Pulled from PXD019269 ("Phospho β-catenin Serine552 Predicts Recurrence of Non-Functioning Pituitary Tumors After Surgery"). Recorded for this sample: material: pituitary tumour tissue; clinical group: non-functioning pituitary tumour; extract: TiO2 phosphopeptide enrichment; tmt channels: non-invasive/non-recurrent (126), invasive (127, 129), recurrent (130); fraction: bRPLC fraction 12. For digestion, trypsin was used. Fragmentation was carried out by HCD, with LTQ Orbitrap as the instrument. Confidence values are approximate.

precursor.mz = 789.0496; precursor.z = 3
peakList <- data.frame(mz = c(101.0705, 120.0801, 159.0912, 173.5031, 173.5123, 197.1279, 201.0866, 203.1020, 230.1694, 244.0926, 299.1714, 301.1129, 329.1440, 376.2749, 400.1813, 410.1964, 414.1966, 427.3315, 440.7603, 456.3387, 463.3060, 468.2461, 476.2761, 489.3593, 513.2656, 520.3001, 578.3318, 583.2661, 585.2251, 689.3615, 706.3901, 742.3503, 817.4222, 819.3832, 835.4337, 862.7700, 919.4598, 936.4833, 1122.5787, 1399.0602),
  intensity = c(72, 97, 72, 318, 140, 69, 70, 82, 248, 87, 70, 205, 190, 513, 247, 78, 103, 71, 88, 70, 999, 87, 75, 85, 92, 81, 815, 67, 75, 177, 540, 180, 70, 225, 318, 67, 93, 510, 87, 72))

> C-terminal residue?
The residue is lysine (K).

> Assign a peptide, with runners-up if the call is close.
VDNALQSGNSQESVTEQDSK(tmt) (99%)

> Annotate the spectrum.
101.0705 is imm Q, 230.1694 is whole tag, 244.0926 is QD internal, 299.1714 is NAL internal, 301.1129 is DNA internal, 329.1440 is b3, 376.2749 is y1, 400.1813 is b4, 414.1966 is DNAL internal, 463.3060 is y2, 513.2656 is b5, 578.3318 is y3, 689.3615 is y4-NH3, 706.3901 is y4, 817.4222 is y5-H2O, 835.4337 is y5, 919.4598 is y6-NH3, 936.4833 is y6, 1122.5787 is y8

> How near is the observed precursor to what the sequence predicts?
Expected m/z 789.0487; deviation +1.1 ppm.